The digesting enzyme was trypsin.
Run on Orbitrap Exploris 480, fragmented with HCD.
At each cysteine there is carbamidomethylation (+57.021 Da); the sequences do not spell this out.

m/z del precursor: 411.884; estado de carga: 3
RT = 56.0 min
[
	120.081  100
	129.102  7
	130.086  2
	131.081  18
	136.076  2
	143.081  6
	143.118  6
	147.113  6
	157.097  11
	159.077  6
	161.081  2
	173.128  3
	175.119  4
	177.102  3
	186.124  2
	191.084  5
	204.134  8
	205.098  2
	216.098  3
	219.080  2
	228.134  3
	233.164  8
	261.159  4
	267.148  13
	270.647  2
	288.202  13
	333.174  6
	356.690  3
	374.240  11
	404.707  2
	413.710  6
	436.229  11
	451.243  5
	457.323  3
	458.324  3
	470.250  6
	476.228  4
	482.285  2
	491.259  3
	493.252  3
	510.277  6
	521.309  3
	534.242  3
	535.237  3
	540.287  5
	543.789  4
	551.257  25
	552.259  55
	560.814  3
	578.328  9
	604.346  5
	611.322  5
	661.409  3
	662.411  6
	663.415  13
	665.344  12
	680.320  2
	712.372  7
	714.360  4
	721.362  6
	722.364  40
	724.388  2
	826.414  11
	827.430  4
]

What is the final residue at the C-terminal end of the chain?
That is arginine (R).

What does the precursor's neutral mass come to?
1232.630 Da [(m/z − 1.00728) × 3].

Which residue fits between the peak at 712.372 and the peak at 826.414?
Measured gap 114.042 versus residue mass 114.043: a match to asparagine (N).

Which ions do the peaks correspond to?
y1+ +R (175.119); y2+ +I (288.202); y4+ +HD (540.287); y4++ (270.647); y5+ +A (611.322); y6+ +T (712.372); y6++ (356.690); y7+ +N (826.414); y7++ (413.710); y8++ +I (470.250); y9++ +F (543.789); y7-H2O++ (404.707); a2+ (267.148); F immonium (120.081)

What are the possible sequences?
FFINTAHDIR (0.99)
Probable co-eluting peptide: NARPAFGFGIGK (3+, m/z 412.23): y1+ (147.113); y2+ (204.134); y4+ (374.240); b5+ (510.277); y5+ (521.309); y6+ (578.328)